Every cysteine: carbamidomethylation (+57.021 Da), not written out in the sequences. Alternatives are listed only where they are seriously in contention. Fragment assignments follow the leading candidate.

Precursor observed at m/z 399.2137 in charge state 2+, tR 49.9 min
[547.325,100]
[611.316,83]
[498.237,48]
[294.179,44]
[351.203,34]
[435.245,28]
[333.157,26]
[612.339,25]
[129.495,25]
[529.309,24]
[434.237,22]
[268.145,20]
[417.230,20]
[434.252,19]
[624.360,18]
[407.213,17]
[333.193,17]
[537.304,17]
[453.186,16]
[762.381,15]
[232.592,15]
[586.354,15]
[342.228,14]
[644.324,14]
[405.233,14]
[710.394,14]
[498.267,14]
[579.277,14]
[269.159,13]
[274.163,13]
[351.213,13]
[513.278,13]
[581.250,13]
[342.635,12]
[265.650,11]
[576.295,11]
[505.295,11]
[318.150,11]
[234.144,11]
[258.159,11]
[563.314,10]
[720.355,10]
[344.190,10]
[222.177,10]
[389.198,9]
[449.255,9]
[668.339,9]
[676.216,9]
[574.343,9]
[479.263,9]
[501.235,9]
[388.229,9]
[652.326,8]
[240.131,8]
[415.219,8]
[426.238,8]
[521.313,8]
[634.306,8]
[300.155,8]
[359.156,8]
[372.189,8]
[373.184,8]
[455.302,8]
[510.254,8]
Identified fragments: 294.18 = y2+ | 351.20 = y3+ | 498.24 = y4+ | 611.32 = y5+ | 710.39 = y6+ | 333.19 = y3-H2O+ | 434.24 = y4-CH4SO+ | 547.33 = y5-CH4SO+ | 318.15 = LM(ox)G internal | 333.16 = M(ox)GK internal
Candidates: {"SVLM(ox)GKF": "99%"}
Monoisotopic mass: 796.4153 Da; Precursor mass error: -3.1 ppm; Cleavages seen: 5 of 6; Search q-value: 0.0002; Protein: C-8 sterol isomerase erg2 (erg2, P87113); Protein's organism: Schizosaccharomyces pombe; Measured neutral mass: 796.413 Da; Stretches of unproven order: K6-F7

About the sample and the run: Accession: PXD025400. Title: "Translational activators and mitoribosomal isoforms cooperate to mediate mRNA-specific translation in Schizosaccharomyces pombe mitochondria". The biological material was derived from Schizosaccharomyces pombe 927. Sample conditions: material: mitochondria; extract: anti-cMyc immunoprecipitate. The digest was prepared with trypsin. Acquisition instrument: timsTOF Pro.